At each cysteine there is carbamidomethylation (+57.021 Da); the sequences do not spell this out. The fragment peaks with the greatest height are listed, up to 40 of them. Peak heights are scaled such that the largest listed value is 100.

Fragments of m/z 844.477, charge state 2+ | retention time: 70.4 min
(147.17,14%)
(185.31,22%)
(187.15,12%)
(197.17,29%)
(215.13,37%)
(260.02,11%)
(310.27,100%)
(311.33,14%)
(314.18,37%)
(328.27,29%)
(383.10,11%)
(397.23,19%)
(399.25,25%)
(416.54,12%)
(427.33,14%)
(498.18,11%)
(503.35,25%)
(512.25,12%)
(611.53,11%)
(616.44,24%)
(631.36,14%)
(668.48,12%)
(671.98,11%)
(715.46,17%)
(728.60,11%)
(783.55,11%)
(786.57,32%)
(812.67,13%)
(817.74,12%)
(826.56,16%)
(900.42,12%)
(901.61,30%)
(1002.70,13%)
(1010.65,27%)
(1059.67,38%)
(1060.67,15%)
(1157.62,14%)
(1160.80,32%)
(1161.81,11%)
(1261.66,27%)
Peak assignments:
  147.17 y1
  503.35 y4
  616.44 y5
  715.46 y6
  786.57 y7
  901.61 y8
  1002.70 y9
  1059.67 y10
  1160.80 y11
  1261.66 y12
  631.36 y12++
  215.13 b2
  328.27 b3
  427.33 b4
  671.98 y13-H2O++
  728.60 y14-H2O++
  197.17 b2-H2O
  310.27 b3-H2O
  611.53 b6-H2O
  668.48 b7-H2O
  187.15 a2
  1060.67 y10 isotope
  1161.81 y11 isotope
Likeliest peptide: ITIVTTGTN[+0.9840]AVIDQIK
Assignment confidence: good, 95%
Not ruled out: none close
Formula: C74H130N18O26
Calculated monoisotopic mass: 1686.9404 Da
Explained intensity: 67%
Bonds covered: 12 of 15

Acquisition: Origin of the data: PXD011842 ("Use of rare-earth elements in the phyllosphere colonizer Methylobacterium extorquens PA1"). This sample is of Methylorubrum extorquens PA1 origin. Sample conditions: strain: PA1; material: bacterial cells. Proteolysis was carried out with trypsin. Instrument = Orbitrap Fusion; fragmentation = HCD. Fragment m/z values are accurate only to about 0.5.